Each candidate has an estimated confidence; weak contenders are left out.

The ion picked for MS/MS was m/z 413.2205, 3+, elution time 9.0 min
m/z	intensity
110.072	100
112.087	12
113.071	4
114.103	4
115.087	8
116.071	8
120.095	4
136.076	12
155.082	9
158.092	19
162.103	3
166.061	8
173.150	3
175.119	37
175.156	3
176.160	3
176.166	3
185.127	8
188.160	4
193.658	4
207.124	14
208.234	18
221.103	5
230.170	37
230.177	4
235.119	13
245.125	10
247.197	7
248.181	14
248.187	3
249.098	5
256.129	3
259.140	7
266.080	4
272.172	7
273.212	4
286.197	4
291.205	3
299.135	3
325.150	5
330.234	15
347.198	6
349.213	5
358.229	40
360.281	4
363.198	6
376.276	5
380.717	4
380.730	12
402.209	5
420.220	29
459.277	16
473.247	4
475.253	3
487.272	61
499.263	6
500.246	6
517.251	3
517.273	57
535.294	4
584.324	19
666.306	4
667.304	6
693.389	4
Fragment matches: imm H (110.072); imm R-NH3 (112.087); int. PG (155.082); y1-NH3 (158.092); y1 (175.119); int. PH-CO (207.124); intact tag (230.170); int. PH (235.119); y2-NH3 (245.125); int. PGT (256.129); y5 2+ (259.140); a1 (330.234); b1 (358.229); y3 (363.198); y4-H2O (402.209); y4 (420.220); a2 (459.277); b2 (487.272); y5-H2O (499.263); y5-NH3 (500.246); y5 (517.273); b3 (584.324)
Sequences that fit:
1. [+229.1629]-QEPHPGTSR, 0.99
Modifications: a TMT 6/10/11-plex tag on the N-terminus; Share of listed intensity explained: 70%; Bonds covered: 7 of 8; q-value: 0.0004; Species: Homo sapiens; Order not shown by the fragments: T7-S8

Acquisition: Sample origin: Homo sapiens. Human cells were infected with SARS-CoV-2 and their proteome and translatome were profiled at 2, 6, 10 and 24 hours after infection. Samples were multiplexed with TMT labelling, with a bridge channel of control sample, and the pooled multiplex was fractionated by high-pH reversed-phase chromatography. Sample conditions: run type: fraction series; material: cells; fraction: 4. Digestion of the proteins employed trypsin. How were the spectra acquired? On Q Exactive HF, using HCD.